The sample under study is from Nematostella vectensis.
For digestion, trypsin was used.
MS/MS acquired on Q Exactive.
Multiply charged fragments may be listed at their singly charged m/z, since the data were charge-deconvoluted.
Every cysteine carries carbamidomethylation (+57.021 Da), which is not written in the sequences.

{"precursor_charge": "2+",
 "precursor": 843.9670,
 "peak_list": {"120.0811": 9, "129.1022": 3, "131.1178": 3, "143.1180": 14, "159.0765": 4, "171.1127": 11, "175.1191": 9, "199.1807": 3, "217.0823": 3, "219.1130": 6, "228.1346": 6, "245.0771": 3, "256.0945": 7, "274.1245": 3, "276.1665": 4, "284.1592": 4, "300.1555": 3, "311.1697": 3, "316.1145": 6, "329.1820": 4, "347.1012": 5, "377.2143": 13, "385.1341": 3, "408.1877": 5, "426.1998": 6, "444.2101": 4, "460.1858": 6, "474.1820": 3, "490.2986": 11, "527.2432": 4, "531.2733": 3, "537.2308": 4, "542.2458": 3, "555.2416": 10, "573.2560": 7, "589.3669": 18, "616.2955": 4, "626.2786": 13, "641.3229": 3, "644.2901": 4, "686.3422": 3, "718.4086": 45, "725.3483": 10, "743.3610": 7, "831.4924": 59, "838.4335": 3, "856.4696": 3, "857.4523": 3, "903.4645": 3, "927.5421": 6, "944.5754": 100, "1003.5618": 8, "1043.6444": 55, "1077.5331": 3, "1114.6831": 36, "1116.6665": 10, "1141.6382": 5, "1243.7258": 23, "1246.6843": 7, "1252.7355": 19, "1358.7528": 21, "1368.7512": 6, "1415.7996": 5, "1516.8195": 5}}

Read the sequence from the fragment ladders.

The precursor's neutral mass is 1685.919 Da, given m/z 843.9670 and charge 2+.

y series, reading in from the C-terminus, initial value water plus a proton (19.018):
y1 175.1191: +156.1013 = R
y2 276.1665: +101.0474 = T
y3 377.2143: +101.0478 = T
y4 490.2986: +113.0843 = L/I
y5 589.3669: +99.0683 = V
y6 718.4086: +129.0417 = E
y7 831.4924: +113.0838 = L/I
y8 944.5754: +113.0830 = L/I
y9 1043.6444: +99.0690 = V
y10 1114.6831: +71.0387 = A
y11 1243.7258: +129.0427 = E
y12 1358.7528: +115.0270 = D
y14 1516.8195: +158.0667 = a mass that would fit A + S, or G + T
Whole peptide (MH+) minus the last y ion: 170.11 = a mass that would fit A + V, or G + L/I

The b-ion series, read from the N-terminus, with a start of 1.007 (one proton):
b2 171.1127: +170.1054 = a mass that would fit A + V, or G + L/I
b3 228.1346: +57.0219 = G
b4 329.1820: +101.0474 = T
b5 444.2101: +115.0281 = D
b6 573.2560: +129.0459 = E
b7 644.2901: +71.0341 = A
b8 743.3610: +99.0709 = V

Partial sequence: (170.1054 Da)GTDEAVLLEVLTTR. L is written for L/I.

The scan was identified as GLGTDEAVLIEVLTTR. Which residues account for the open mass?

- GL: calculated 170.106, observed 170.1054
The whole peptide comes to 1685.920 Da, against 1685.919 measured.

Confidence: 99%
Fragment ions:
a2 143.1180
int. GT 159.0765
b2 171.1127
y1 175.1191
int. TD 217.0823
b3 228.1346
int. DE 245.0771
y2 276.1665
int. EAV 300.1555
b4-H2O 311.1697
int. DEA 316.1145
b4 329.1820
y3 377.2143
b5-H2O 426.1998
b5 444.2101
y4 490.2986
b6-H2O 555.2416
b6 573.2560
y5 589.3669
a7 616.2955
b7-H2O 626.2786
b7 644.2901
y6 718.4086
b8-H2O 725.3483
b8 743.3610
y7 831.4924
b9-H2O 838.4335
y8 944.5754
y9 1043.6444
y10 1114.6831
y11 1243.7258
y12 1358.7528
y14 1516.8195